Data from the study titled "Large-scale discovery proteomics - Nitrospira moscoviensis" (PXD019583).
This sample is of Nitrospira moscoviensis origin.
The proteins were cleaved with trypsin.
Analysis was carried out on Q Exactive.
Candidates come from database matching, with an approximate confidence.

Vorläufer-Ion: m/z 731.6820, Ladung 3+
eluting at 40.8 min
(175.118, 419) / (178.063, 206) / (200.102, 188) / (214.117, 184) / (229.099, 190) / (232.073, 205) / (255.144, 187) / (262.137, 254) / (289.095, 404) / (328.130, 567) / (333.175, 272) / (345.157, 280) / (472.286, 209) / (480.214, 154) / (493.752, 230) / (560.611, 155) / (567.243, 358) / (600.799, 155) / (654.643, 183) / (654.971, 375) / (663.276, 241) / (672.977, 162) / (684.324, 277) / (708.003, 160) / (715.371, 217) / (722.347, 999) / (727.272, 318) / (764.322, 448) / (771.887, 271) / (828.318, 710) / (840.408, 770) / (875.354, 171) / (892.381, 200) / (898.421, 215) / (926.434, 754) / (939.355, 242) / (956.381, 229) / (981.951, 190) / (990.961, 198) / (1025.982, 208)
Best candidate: AAAQGDHVGWVDRDNELSPR 0.99
Modified residues: none
Theoretical neutral mass: 2192.0359 Da
Error: -5.3 ppm
Share of listed intensity explained: 43%
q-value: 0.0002
Protein's organism: Nitrospira moscoviensis
Stretches of unproven order: G5-D6, G9-W10, V11-D12, R13-D14, N15-E16, L17-P19
Labelled peaks:
(175.118, 419) y1+ / (178.063, 206) unassigned / (200.102, 188) unassigned / (214.117, 184) b3+ / (229.099, 190) unassigned / (232.073, 205) unassigned / (255.144, 187) y2-NH3+ / (262.137, 254) unassigned / (289.095, 404) unassigned / (328.130, 567) unassigned / (333.175, 272) unassigned / (345.157, 280) unassigned / (472.286, 209) y4+ / (480.214, 154) unassigned / (493.752, 230) y8++ / (560.611, 155) unassigned / (567.243, 358) unassigned / (600.799, 155) y10++ / (654.643, 183) unassigned / (654.971, 375) unassigned / (663.276, 241) unassigned / (672.977, 162) unassigned / (684.324, 277) y18+++ / (708.003, 160) y19+++ / (715.371, 217) y6+ / (722.347, 999) y12++ / (727.272, 318) unassigned / (764.322, 448) unassigned / (771.887, 271) y13++ / (828.318, 710) unassigned / (840.408, 770) y14++ / (875.354, 171) unassigned / (892.381, 200) unassigned / (898.421, 215) unassigned / (926.434, 754) y16++ / (939.355, 242) unassigned / (956.381, 229) unassigned / (981.951, 190) y17-NH3++ / (990.961, 198) unassigned / (1025.982, 208) y18++